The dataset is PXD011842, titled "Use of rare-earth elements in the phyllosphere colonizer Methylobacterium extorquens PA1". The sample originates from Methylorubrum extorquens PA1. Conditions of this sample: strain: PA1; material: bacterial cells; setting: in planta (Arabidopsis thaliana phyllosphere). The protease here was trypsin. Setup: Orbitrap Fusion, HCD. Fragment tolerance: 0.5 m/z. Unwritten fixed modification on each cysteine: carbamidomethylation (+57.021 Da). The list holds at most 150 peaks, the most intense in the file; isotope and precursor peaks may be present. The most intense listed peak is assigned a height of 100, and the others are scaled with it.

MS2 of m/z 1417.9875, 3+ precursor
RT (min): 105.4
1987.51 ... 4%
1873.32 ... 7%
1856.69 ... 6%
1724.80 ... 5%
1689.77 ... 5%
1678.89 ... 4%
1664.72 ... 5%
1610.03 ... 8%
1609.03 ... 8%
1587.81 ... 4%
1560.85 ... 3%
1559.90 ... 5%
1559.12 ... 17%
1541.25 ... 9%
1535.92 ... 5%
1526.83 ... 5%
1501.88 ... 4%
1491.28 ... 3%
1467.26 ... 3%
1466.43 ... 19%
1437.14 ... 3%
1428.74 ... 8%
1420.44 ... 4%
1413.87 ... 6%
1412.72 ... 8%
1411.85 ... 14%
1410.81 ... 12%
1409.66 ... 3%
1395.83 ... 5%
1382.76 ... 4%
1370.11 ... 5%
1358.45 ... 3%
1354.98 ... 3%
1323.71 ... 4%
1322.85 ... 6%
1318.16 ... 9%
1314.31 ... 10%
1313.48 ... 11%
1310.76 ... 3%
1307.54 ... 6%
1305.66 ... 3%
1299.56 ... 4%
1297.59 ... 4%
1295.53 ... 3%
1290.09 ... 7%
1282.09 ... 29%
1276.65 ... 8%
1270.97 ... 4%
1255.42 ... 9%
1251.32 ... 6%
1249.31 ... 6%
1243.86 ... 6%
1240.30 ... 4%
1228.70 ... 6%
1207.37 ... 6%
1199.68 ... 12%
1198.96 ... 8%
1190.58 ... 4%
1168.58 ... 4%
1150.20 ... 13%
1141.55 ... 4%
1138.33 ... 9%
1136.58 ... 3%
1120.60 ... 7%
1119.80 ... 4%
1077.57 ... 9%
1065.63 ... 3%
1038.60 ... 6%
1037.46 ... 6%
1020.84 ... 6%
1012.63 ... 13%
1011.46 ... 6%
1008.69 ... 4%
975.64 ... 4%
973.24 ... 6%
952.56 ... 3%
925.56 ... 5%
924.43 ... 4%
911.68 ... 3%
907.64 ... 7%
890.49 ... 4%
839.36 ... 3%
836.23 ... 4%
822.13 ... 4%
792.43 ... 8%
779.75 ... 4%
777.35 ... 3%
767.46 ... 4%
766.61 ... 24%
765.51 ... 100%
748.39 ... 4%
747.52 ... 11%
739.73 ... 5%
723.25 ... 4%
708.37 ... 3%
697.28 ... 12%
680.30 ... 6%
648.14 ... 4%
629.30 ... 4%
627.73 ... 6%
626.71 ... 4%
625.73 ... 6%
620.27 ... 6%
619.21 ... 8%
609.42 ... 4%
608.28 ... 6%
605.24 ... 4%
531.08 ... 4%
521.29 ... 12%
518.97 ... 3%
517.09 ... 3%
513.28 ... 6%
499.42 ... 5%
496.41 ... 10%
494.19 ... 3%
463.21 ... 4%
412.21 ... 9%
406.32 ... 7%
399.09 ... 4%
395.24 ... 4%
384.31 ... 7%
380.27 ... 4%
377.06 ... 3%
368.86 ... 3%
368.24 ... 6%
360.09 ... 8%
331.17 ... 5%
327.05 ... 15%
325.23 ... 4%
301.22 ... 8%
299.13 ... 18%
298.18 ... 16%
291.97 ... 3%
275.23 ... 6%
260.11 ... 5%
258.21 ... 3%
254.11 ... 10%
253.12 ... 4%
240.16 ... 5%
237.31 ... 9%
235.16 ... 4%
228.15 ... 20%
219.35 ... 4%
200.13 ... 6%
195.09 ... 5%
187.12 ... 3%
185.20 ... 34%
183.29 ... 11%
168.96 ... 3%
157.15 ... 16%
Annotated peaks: a_2 157.15, b_2 185.20, y_2 275.23, b_3 298.18, y_3 406.32, b_4 412.21, y_4 521.29, y_6-H2O 747.52, y_6 765.51, y_6 M+1 766.61, b_9 924.43, y_8 1011.46, b_11 1136.58, y_19²⁺ 1150.20, b_12 1322.85, b_12 M+1 1323.71, y_12 1410.81, y_24²⁺ 1437.14, b_14 1526.83, y_26²⁺ 1559.12
Sequences that fit: {"LAINPDNGEIVWGFQTTPHDGWDYDGVNEFVPFDMQK": 0.99}
Modifications: none
Calculated monoisotopic mass: 4250.9320 Da
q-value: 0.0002
Source protein: Dehydrogenase (BK022_18175, A0A1S1P2Q2)
Position in protein: 295-331
Taxon: Methylorubrum extorquens
Precursor neutral mass: 4250.941 Da
Order taken from the database: L1-A2, P5-E9, I10-V11, Q15-P18, H19-D25, G26-E29, F30-V31, P32-F33, Q36-K37